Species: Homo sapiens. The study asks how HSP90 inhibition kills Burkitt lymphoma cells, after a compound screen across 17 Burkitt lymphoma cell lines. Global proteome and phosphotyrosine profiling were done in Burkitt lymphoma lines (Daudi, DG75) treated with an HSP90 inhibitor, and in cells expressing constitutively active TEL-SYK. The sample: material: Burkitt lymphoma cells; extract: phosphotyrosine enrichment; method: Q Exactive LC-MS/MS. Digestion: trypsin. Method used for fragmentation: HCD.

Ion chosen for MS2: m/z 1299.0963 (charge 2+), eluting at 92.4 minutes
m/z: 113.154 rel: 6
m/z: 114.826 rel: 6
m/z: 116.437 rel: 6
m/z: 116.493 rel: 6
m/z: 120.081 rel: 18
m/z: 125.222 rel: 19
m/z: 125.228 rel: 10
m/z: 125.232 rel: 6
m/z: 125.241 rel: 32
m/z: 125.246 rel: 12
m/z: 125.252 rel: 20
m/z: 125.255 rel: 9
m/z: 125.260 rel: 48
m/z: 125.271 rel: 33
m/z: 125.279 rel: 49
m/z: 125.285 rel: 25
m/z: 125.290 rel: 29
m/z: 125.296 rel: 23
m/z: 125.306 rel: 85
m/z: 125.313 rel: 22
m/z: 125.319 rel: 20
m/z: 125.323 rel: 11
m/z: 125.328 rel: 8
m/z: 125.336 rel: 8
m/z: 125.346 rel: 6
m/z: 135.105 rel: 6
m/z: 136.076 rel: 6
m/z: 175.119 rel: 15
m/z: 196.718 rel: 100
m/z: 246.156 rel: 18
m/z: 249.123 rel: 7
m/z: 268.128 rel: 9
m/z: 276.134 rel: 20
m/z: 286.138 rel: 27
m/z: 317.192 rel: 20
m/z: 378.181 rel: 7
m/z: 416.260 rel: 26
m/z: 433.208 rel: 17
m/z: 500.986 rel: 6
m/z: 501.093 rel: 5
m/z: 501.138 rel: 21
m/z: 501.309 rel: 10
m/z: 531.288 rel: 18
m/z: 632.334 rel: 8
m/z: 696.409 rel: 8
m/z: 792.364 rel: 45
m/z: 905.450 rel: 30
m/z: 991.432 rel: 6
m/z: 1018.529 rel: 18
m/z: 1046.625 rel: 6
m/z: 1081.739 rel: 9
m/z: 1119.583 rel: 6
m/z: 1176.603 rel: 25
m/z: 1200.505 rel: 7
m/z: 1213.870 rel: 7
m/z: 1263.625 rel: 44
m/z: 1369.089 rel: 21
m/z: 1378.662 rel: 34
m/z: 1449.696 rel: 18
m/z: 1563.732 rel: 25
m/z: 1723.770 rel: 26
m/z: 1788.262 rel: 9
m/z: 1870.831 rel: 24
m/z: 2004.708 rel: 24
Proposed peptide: TTTFFQFC(cam)NADSGTLLC(cam)TDVAAR at M+1
Estimated confidence: good, 90%
Modified residues: carbamidomethylation on C8 and carbamidomethylation on C17 | Chemical formula: C111H170N30O38S2 | Theoretical neutral mass: 2595.1734 Da | Explained intensity: 38% | Backbone bonds with an ion: 17 of 22 | Protein: ATP-dependent RNA helicase DDX18 (DDX18, Q9NVP1) | Residues: 465-487 | Taxon: Homo sapiens | Precursor neutral mass: 2596.178 Da (M+1 peak) | Order not shown by the fragments: T1-Q6
Explained peaks:
ion	m/z
y7	792.36
y12	1263.63
y13	1378.66
y8	905.45
b3-H2O	286.14
y16	1723.77
y4	416.26
y11	1176.60
y15	1563.73
y17	1870.83
y3	317.19
y9	1018.53
y2	246.16
Imm-F	120.08
y5	531.29
y14	1449.70
b4-H2O	433.21
y1	175.12
y6	632.33
b10-H2O	1200.51
y10	1119.58
y18-NH3 2+	991.43